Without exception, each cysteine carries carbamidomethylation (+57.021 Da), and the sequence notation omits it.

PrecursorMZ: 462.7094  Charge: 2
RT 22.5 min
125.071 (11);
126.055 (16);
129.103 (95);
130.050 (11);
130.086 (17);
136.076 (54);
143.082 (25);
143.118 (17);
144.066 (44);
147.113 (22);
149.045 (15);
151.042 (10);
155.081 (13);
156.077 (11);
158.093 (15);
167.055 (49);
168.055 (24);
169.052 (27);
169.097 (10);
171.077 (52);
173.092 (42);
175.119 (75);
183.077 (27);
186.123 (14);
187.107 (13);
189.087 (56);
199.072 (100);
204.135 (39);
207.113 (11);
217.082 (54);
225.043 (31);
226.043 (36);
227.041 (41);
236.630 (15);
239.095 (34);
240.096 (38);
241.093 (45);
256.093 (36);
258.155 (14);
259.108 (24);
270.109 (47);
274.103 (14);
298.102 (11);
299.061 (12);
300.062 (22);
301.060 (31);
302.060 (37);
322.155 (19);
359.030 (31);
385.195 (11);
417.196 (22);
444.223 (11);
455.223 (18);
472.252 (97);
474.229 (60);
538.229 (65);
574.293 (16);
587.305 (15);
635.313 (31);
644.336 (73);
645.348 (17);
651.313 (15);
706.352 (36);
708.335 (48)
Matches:
#1 DTGLSEM(+15.99)R, probability 0.99
PTMs: oxidation on M7; Formula: C35H61N11O16S; Share of listed intensity explained: 31%; Protein: Alpha-crystallin B chain (CRYAB, P02511); Peptide ends: one end was not made by the enzyme; Order taken from the database: D1-T2, S5-E6
Interpreted peaks:
- y1-NH3, 158.093
- y1, 175.119
- a2, 189.087
- b2-H2O, 199.072
- b2, 217.082
- b3-H2O, 256.093
- y2-CH4SO, 258.155
- b3, 274.103
- y2, 322.155
- y4-CH4SO, 474.229
- y4, 538.229
- y6-CH4SO, 644.336
- y5, 651.313
- y6, 708.335

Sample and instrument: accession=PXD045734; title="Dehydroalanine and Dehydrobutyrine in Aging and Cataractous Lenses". Sample from Homo sapiens. Experimental condition: material: lens fiber cells; extract: urea-insoluble fraction; lens region: cortex. Digestion of the proteins employed trypsin. These are HCD spectra acquired on Q Exactive.